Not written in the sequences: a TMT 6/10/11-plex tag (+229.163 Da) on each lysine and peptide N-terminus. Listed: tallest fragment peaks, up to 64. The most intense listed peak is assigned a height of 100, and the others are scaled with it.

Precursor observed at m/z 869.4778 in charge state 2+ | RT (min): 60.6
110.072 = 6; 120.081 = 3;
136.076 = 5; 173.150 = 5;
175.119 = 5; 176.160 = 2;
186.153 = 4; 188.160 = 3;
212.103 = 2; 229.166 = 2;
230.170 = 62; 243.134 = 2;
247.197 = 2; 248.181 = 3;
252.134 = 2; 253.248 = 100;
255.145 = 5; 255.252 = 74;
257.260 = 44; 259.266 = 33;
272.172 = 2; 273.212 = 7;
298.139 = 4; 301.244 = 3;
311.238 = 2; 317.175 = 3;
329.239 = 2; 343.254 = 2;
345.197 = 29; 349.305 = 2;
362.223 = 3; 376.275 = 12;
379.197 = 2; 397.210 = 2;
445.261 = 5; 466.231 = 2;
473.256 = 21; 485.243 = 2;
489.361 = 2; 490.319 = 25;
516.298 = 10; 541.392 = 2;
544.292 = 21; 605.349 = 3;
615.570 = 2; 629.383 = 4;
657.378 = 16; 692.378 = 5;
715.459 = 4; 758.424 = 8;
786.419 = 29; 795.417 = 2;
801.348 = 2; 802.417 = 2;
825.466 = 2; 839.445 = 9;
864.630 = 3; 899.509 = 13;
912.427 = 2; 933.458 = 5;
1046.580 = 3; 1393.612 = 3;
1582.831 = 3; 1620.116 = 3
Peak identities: 376.28: y1 +K; 490.32: y2 +N; 605.35: y3 +D; 692.38: y4 +S; 839.45: y5 +F; 345.20: b1 +D; 473.26: b2 +Q; 544.29: b3 +A; 657.38: b4 +L; 786.42: b5 +E; 899.51: b6 +I; 1046.58: b7 +F; 445.26: a2; 516.30: a3; 629.38: a4; 758.42: a5; 120.08: F immonium; 230.17: intact tag
Likeliest peptide: DQALEIFSDNK [0.99]
Chemical formula: C71[13C]8H126N16[15N]2O25
Mass error: +3.4 ppm
Matched intensity: 43%
Backbone bonds with an ion: 10 of 10
Source protein: threonine--tRNA ligase (KIW84_023212, A0A9D5B665)
Location: 217-227
Organism: Pisum sativum
Measured neutral mass: 1736.941 Da

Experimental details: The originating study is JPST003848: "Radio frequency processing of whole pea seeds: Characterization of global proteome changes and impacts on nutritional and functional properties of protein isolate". Organism(s): Lathyrus oleraceus subsp. oleraceus. Recorded for this sample: material: seed protein isolate. Digest: trypsin. The mass spectrometer was Q Exactive.